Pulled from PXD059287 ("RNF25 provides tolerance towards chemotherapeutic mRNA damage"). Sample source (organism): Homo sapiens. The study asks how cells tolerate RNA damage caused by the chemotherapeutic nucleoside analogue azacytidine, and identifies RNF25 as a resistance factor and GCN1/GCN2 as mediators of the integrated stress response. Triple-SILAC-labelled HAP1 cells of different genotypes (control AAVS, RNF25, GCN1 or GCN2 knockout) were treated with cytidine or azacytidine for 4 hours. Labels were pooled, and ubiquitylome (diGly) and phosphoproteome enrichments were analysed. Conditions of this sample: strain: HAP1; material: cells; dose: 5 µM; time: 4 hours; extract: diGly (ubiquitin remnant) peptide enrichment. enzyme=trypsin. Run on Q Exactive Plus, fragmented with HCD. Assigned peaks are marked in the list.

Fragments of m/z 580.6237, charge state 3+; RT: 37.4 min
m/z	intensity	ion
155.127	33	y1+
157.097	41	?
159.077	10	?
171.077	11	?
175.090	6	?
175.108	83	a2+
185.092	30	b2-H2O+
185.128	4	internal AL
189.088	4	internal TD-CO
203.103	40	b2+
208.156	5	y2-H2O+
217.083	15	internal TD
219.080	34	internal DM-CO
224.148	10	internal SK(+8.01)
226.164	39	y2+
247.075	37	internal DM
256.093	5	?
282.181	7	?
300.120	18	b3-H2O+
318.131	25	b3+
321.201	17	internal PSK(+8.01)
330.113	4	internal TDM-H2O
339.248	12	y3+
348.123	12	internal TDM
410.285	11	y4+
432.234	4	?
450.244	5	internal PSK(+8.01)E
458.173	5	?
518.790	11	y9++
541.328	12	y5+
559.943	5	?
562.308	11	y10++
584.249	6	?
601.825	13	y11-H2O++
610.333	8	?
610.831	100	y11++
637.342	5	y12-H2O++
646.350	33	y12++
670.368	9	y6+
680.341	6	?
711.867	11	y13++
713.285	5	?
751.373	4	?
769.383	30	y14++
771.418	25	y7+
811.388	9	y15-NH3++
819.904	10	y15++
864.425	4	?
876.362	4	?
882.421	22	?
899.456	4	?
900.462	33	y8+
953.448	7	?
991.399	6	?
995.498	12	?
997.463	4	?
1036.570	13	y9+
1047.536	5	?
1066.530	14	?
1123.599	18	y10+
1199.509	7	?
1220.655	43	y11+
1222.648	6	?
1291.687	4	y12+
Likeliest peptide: TTDMAPSK(+8.01)ETEMALAK(+8.01)
Match probability: 99%
Next best: none close
Mods: a heavy SILAC label on K8 and a heavy SILAC label on K16; Chemical formula: C59[13C]12H122N14[15N]4O27S2; Backbone bonds with an ion: 15 of 15; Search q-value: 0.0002; Protein: Microtubule-associated protein 4 (MAP4, P27816); Neutral mass: 1738.849 Da